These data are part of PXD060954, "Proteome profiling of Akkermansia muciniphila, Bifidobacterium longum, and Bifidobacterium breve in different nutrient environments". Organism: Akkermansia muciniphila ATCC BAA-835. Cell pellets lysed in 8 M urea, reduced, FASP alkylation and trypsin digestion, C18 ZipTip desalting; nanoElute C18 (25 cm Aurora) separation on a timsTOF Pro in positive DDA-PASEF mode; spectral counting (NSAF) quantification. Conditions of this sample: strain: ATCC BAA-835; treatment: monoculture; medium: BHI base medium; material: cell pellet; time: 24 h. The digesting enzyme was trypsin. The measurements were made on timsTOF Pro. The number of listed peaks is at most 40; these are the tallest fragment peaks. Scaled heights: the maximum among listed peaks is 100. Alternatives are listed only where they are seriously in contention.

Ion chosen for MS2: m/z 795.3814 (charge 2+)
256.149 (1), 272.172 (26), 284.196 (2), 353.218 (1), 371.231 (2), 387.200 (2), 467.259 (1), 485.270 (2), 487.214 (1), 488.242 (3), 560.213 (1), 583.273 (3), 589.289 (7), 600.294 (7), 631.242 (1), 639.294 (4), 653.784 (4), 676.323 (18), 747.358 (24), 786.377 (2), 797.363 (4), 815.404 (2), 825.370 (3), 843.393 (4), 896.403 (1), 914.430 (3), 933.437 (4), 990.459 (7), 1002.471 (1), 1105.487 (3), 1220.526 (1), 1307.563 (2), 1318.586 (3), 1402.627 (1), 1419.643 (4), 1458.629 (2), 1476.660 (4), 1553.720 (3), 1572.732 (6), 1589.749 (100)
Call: LGISNDGWASTTDPR (secure)
Modified residues: none
Molecular formula: C67H104N20O25
Monoisotopic mass: 1588.7481 Da
Error: +0.1 ppm
Explained intensity: 88%
Backbone bonds with an ion: 13 of 14
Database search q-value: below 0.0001
Stretches of unproven order: P14-R15
Peak identities:
mz,ion
272.172,y2
284.196,b3
353.218,b4-H2O
371.231,b4
387.200,y3
467.259,b5-H2O
485.270,b5
487.214,y9-NH3^2+
488.242,y4
583.273,b6-NH3
589.289,y5
600.294,b6
653.784,y12^2+
676.323,y6
747.358,y7
786.377,parent-H2O^2+
815.404,a8
843.393,b8
914.430,b9
933.437,y8
990.459,y9
1105.487,y10
1318.586,b13
1402.627,y13-NH3
1419.643,y13
1476.660,y14
1589.749,parent